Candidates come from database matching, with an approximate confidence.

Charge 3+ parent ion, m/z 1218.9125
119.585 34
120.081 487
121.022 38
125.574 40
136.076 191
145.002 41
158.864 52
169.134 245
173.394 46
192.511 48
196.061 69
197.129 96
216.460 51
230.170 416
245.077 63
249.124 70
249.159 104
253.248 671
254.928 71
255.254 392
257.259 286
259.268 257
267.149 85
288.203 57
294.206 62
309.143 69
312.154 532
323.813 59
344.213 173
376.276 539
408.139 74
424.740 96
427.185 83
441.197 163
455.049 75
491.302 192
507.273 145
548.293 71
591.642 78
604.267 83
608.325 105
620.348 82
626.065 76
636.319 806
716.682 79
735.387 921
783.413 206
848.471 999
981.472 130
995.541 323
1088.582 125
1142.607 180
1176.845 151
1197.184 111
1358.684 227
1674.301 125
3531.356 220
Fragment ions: y1 = 376.276, y2 = 491.302, y3 = 620.348, y4 = 783.413, b1 = 344.213, b2 = 507.273, b3 = 636.319, b4 = 735.387, b5 = 848.471, b6 = 995.541, b7 = 1142.607, b9 = 1358.684, y6-CH4SO = 981.472, a3 = 608.325, int. PV-CO = 169.134, int. PV = 197.129, int. DE = 245.077, int. FT = 249.124, int. DPV = 312.154, int. DEY = 408.139, int. DPVD = 427.185, int. PVDE = 441.197, imm F = 120.081, imm Y = 136.076, whole tag = 230.170
Likeliest peptide: (tmt)-NYEVIFFTDPVDEYLMQYLM(ox)DYEDK(tmt) [60%]; else (tmt)-NYEVIFFTDPVDEYLM(ox)QYLMDYEDK(tmt) [40%]
These differ only in where the modification sits.
Protein: Endoplasmin homolog (KIW84_060072, A0A9D4VYL1) | Measured neutral mass: 3653.716 Da

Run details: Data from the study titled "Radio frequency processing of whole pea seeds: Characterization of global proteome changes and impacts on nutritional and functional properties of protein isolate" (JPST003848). The material is from Lathyrus oleraceus subsp. oleraceus. Sample conditions: material: seed protein isolate. Protease: trypsin. The instrument in this experiment was Q Exactive.